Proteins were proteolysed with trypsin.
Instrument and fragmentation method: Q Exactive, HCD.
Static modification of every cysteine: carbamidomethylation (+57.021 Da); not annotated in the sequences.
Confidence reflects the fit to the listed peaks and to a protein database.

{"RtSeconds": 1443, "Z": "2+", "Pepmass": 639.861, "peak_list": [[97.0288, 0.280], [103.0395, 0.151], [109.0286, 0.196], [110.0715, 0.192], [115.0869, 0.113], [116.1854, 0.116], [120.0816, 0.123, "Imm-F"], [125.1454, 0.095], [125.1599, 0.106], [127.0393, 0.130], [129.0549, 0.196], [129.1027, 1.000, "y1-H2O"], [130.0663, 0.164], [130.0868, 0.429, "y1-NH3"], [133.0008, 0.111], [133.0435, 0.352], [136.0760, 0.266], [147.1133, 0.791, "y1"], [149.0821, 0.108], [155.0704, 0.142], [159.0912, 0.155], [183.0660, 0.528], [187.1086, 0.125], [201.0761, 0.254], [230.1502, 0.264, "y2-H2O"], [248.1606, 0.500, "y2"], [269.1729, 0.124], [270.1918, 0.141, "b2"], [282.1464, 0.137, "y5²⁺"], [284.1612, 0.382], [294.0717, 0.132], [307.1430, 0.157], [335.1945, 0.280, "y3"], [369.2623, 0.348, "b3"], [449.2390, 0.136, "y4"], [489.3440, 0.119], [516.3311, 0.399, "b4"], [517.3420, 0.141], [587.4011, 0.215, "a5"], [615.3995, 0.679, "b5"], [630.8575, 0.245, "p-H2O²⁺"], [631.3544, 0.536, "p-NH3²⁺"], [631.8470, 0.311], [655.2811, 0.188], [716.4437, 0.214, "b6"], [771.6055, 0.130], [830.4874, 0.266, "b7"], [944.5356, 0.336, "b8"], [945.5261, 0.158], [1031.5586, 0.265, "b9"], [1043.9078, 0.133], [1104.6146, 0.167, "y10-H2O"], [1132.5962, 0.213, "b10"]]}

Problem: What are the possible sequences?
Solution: RLVFVTNNSTK
Estimated probability: 0.99

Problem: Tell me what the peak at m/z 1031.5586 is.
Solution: The peak at m/z 1031.5586 comes from b9, that is, the first 9 residues (RLVFVTNNS), charge 1+.

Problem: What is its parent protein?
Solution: Phosphoglycolate phosphatase 1B, chloroplastic (PGLP1B, P0DKC4, Arabidopsis thaliana), residues 113 to 123; number of other genes with the same peptide: 5.